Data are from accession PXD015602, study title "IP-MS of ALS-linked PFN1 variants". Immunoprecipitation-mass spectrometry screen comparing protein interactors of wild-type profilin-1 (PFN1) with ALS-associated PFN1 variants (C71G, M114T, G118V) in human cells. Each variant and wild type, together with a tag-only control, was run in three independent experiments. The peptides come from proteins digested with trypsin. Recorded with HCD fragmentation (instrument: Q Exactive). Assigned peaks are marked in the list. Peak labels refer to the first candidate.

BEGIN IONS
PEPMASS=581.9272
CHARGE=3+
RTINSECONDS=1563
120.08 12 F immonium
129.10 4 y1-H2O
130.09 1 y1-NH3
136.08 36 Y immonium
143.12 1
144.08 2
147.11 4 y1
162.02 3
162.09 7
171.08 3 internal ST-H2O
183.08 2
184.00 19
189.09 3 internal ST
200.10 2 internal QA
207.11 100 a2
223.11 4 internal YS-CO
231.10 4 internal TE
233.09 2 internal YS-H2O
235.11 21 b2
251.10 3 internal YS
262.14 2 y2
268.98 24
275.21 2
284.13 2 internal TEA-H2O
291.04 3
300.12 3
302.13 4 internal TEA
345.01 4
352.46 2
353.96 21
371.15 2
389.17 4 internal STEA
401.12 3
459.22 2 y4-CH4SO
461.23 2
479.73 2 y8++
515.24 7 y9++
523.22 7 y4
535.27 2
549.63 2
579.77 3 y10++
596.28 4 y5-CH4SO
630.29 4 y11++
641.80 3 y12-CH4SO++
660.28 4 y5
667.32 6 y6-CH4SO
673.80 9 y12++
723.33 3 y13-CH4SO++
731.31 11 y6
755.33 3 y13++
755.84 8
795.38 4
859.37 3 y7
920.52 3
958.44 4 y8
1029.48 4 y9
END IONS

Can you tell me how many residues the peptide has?
The peptide has 15 residues.

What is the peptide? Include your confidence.
SFYSTEAVQAHM[Oxidation]NDK (99%)

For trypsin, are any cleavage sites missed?
Missed sites: 0.

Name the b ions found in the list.
b2.

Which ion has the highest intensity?
The signal at m/z 207.11 corresponds to a2, namely the first 2 residues (SF), charge 1+, minus CO.